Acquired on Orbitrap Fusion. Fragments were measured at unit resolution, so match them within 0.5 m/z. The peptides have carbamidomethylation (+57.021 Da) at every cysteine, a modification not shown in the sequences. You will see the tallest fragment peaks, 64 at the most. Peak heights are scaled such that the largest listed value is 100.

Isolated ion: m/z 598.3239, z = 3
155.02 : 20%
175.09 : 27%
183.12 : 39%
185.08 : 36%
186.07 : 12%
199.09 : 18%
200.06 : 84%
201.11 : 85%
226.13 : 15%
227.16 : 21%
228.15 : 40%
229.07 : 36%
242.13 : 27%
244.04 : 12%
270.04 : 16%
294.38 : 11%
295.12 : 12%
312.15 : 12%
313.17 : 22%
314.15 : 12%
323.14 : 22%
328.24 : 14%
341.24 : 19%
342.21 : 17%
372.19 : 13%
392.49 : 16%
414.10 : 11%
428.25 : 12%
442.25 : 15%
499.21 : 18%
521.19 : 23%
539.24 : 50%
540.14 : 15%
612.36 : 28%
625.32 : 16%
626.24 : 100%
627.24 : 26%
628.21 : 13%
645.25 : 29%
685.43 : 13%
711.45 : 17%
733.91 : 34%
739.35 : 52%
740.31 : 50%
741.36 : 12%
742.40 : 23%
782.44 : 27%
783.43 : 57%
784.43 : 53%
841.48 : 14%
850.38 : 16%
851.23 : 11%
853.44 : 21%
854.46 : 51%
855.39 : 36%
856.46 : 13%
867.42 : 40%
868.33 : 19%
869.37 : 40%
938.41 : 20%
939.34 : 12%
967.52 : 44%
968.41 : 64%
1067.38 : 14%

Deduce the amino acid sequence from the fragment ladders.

The precursor is at m/z 598.3239, its charge is 3+, and its neutral mass is 1791.950 Da.

y series, read from the C-terminus, beginning at water plus a proton (19.018):
y(n) 185.08: +166.06 = a gap (residues unknown)
y(n) 314.15: +129.07 = E
y(n) 442.25: +128.10 = K/Q
y(n) 539.24: +96.99 = P
y(n) 626.24: +87.00 = S
y(n) 739.35: +113.11 = L/I
y(n) 867.42: +128.07 = K/Q
y(n) 938.41: +70.99 = A
MH+ exceeds the last y ion by 854.55, corresponding to a gap (residues unknown)

b ladder as read from the N-terminus, with a proton (1.007) as the base:
b2 242.13: +241.12 = a gap that fits K/Q + L/I (order open)
b3 313.17: +71.04 = A
b(n) 645.25: +332.08 = a gap (residues unknown)
b(n) 742.40: +97.15 = P

b 742.40 plus y 938.41 differs from the neutral mass plus two protons by 113.15 = L/I

What the steps support is [241.12]A[332.08]PLA(K/Q)LSP(K/Q)E[166.06]; they leave the rest open. L is written for L/I.

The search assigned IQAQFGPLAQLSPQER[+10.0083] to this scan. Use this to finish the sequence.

The gap of 241.12 is IQ, calculated 241.143.
The gap of 332.08 is QFG, calculated 332.148.
The gap of 166.06 is R[+10.0083], calculated 166.109.
Peptide mass: 1791.951 Da (calculated).

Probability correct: 0.99
Peak annotations:
y5: 626.24
y6: 739.35
y4: 539.24
y7: 867.42
y1: 185.08
b6: 645.25
b2: 242.13
y4-H2O: 521.19
b7: 742.40
b3: 313.17
y8: 938.41
y7 iso1: 868.33
y7-NH3: 850.38
y3: 442.25
y4 iso1: 540.14
y2: 314.15
b3-H2O: 295.12
b8^2+: 428.25
y8 iso1: 939.34
y7-NH3 iso1: 851.23